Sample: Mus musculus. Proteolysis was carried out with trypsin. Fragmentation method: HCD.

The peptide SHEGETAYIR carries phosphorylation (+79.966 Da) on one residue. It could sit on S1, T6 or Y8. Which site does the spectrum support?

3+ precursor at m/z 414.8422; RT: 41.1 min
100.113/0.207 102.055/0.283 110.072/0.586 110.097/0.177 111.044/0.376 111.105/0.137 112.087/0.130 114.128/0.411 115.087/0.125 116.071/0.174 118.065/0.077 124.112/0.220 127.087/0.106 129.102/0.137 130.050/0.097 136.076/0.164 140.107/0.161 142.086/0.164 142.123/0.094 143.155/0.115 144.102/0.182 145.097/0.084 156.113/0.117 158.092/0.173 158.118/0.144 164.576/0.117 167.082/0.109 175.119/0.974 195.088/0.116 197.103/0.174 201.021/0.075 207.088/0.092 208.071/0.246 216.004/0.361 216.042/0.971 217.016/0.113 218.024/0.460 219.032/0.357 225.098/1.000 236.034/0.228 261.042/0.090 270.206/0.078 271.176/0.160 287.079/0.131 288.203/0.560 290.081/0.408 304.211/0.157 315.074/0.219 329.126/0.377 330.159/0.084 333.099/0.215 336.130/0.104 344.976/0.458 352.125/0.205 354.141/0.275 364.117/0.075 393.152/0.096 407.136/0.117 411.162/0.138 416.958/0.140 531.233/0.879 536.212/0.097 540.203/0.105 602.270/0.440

With the modification on Y8 there is a fit to y(3) at 531.233 and y(4) at 602.270; with it on T6 there is not. b(2) at 225.098, y(3) at 531.233 and y(4) at 602.270 will fit Y8 but will not fit S1. Answer: Y8 (SHEGETAY[+79.9663]IR).

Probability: 99%
Identified fragments: 175.119 = y(1), 288.203 = y(2), 531.233 = y(3), 602.270 = y(4), 225.098 = b(2), 354.141 = b(3), 411.162 = b(4), 540.203 = b(5), 158.092 = y(1)-NH3, 271.176 = y(2)-NH3, 207.088 = b(2)-H2O, 336.130 = b(3)-H2O, 393.152 = b(4)-H2O, 197.103 = a(2), 102.055 = Imm-E, 110.072 = Imm-H, 112.087 = Imm-R-NH3, 136.076 = Imm-Y, 216.042 = Imm-Y(ph)